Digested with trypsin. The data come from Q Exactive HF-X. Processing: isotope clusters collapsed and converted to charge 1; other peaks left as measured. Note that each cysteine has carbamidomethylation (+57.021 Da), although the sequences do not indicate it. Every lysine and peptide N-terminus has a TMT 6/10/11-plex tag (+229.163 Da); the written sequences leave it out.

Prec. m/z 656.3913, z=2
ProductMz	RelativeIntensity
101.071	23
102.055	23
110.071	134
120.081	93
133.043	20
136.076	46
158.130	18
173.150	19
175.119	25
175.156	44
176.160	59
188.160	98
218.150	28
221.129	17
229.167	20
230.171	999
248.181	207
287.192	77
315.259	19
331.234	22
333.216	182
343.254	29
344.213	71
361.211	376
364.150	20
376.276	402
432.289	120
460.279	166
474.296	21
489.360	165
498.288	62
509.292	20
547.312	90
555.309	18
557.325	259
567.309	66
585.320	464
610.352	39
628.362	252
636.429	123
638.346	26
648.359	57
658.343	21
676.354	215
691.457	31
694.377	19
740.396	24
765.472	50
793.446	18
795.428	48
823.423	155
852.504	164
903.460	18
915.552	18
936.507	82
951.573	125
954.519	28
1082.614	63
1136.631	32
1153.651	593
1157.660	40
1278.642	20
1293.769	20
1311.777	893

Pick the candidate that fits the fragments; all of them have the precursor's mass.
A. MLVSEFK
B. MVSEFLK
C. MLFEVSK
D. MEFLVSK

B fits best.

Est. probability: 99%
Fragment annotation: 376.28 (y1) | 489.36 (y2) | 636.43 (y3) | 765.47 (y4) | 852.50 (y5) | 951.57 (y6) | 361.21 (b1) | 460.28 (b2) | 547.31 (b3) | 676.35 (b4) | 823.42 (b5) | 936.51 (b6) | 658.34 (b4-H2O) | 333.22 (a1) | 432.29 (a2) | 648.36 (a4) | 795.43 (a5) | 1311.78 (p) | 364.15 (int SEF) | 102.06 (immonium E) | 120.08 (immonium F) | 230.17 (cleaved tag)